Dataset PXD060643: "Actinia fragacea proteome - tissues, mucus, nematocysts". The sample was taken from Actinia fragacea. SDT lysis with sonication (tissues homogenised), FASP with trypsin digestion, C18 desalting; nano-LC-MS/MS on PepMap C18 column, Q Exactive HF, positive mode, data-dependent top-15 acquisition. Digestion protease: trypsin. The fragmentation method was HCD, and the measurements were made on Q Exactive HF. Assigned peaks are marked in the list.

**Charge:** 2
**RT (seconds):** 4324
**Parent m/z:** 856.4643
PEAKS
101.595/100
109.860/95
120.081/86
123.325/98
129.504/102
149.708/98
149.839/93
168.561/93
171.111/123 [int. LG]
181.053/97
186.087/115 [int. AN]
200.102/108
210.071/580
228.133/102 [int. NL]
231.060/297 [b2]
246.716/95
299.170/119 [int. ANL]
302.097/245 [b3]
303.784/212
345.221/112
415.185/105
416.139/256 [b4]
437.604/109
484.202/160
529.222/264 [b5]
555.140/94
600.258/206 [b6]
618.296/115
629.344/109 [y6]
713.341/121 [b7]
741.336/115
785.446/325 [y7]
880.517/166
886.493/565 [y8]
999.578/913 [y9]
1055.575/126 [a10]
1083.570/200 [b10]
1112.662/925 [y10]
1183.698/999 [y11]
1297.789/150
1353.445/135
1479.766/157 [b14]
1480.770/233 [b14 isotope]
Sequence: DDANLALLTRPELGIT, probability 99%
Modified residues: none
Elemental formula: C74H126N20O26
Calculated mass: 1710.9152 Da
Precursor mass error: -0.7 ppm
Backbone bonds with an ion: 10 of 15
Precursor neutral mass: 1710.914 Da
Stretches of unproven order: P11-G14, I15-T16